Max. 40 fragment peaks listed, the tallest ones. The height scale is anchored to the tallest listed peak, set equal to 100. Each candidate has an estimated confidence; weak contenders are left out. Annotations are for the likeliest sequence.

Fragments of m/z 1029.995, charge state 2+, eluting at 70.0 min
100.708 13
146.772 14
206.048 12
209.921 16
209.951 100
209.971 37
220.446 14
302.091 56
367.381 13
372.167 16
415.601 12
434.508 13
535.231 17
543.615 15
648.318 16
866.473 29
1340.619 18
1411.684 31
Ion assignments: 372.167 is internal GGWA | 535.231 is b5 | 648.318 is b6 | 866.473 is y8 | 1340.619 is y12 | 1411.684 is y13
Best candidate: YGGWALAEDETPSPHSITK [tentative]

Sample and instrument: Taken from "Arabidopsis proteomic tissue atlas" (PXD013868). Organism: Arabidopsis thaliana. Sample details: strain: Columbia-0; genotype: wild type. The proteins had been digested by trypsin. Spectra were recorded on Q Exactive HF using HCD fragmentation.